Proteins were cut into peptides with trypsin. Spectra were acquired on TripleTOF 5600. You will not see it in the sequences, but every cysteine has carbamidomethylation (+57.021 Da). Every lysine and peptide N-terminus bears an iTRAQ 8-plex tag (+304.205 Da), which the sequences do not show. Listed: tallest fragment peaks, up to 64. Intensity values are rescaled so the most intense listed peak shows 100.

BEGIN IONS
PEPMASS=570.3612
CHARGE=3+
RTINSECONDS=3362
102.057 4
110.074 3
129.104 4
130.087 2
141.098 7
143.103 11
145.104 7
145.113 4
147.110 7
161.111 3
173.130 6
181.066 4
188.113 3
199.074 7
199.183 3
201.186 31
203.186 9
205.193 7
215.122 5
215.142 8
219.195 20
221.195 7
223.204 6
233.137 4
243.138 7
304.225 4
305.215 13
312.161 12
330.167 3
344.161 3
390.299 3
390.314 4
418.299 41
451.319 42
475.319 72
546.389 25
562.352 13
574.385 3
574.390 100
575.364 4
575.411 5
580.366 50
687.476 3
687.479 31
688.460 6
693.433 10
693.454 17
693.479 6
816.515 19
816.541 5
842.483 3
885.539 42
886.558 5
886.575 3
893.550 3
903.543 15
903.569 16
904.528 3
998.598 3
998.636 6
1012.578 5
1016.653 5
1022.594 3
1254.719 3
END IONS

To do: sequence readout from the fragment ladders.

The precursor has m/z 570.3612 and charge 3+, which gives a neutral mass of 1708.062 Da.

y series (read from the C-terminus; start 19.018, water plus a proton):
y1 451.319: +432.301 = K(+304.21)
y2 580.366: +129.047 = E
y3 693.454: +113.088 = L/I
y5 893.550: +200.096 = a gap that may be A + E (this step gives no order)
y6 1022.594: +129.044 = E
Last y ion to whole peptide (MH+): 686.48 = a gap that this step does not resolve

Starting from a proton (1.007), the b series reads from the N-terminus:
b1 418.299: +417.292 = L/I with the terminal +304.21
b2 475.319: +57.020 = G
b3 574.385: +99.066 = V
b4 687.476: +113.091 = L/I
b5 816.515: +129.039 = E
b6 903.543: +87.028 = S

Given the precursor mass, the b ion at 903.543 and the y ion at 693.454 break bonds that are 113.08 apart: L/I

Matched peptide: IGVIESLLEK. Calculated mass: 1708.060 Da. The ladders do not distinguish L from I.

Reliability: high, 99%
Peaks accounted for: 305.215 tag ion, 330.167 IES internal, 390.299 a1+, 418.299 b1+, 451.319 y1+, 475.319 b2+, 546.389 a3+, 562.352 y2-H2O+, 574.385 b3+, 580.366 y2+, 687.476 b4+, 693.454 y3+, 816.515 b5+, 885.539 b6-H2O+, 893.550 y5+, 903.543 b6+, 998.636 b7-H2O+, 1022.594 y6+